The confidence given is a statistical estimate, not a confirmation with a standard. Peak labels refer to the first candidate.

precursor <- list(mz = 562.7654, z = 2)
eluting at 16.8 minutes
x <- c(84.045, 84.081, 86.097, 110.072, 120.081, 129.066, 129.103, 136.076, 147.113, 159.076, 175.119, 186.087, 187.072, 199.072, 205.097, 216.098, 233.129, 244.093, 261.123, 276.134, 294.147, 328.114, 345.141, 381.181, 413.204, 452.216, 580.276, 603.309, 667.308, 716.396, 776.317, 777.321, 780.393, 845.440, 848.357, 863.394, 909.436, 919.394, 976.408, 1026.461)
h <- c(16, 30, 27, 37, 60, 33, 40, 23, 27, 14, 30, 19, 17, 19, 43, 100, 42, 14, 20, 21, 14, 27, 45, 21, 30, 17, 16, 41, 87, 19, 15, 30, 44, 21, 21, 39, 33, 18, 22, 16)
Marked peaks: 216.10: b2, 667.31: y6, 345.14: b3, 780.39: y7, 603.31: y6-64, 129.10: y1-18, 909.44: y8, 84.08: imm(K-17), 328.11: b3-17, 86.10: imm(L/I), 147.11: y1, 381.18: y3, 845.44: y8-64, 716.40: y7-64, 199.07: b2-17, 452.22: y4, 580.28: y5, 84.05: imm(E-18), 294.15: y2
Putative peptide: TNELSQASM[+15.9949]K
Est. probability: 0.99
Competing matches: none in contention
Precursor mass error: -1.5 ppm; Intensity explained: 53%; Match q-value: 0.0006; Neutral mass: 1123.516 Da; Residues whose order the peaks leave open: T1-N2

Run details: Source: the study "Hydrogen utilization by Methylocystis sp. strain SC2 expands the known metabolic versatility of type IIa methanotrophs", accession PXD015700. The sample was sourced from Methylocystis hydrogenophila. Cell pellets lysed by sonication in 2% sodium deoxycholate with TCEP at 95 °C, alkylated with iodoacetamide, digested with LysC and trypsin, SDC removed with TFA, C18 desalted; label-free LC-MS/MS on Q Exactive. Proteins were cut into peptides with trypsin. Tandem mass spectra were obtained on Q Exactive.